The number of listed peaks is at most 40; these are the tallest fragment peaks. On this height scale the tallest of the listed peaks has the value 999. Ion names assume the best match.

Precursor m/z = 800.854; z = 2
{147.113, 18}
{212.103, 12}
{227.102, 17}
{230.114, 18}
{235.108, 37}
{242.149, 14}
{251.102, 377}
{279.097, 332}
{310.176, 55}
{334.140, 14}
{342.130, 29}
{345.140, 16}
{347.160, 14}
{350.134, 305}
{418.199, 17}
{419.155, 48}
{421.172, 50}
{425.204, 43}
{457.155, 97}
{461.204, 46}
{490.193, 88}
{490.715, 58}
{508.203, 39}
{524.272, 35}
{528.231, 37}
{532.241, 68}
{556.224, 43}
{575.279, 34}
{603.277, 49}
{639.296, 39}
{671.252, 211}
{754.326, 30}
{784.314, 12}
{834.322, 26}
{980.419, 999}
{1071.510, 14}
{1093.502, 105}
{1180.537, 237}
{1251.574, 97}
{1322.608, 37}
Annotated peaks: y1 +K (147.113), y2 +Y (310.176), y3 +D (425.204), y4 +V (524.272), y5 +D (639.296), y6 +D (754.326), y8 +PE (980.419), y8^2+ (490.715), y9 +L (1093.502), y10 +S (1180.537), y11 +A (1251.574), y12 +A (1322.608), b2 +DY (279.097), b3 +A (350.134), b4 +A (421.172), b5 +S (508.203), b5-H2O (490.193), b6-H2O (603.277), a2 (251.102), internal-AAS-H2O (212.103), internal-PE (227.102), internal-AAS (230.114), internal-YA (235.108), internal-PED (342.130), internal-PEDD (457.155), internal-PEDDV (556.224), internal-PEDDVD (671.252)
Top hit: DYAASLPEDDVDYK [firm]
Modified residues: none; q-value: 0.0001

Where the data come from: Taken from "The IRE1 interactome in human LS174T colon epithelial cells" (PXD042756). Derived from Homo sapiens. Experimental condition: strain: LS174T; material: colon epithelial cell line. Proteins were cut into peptides with trypsin. What were the spectra measured on? Q Exactive. Fragment peaks have been charge-reduced to 1+ wherever their charge could be determined.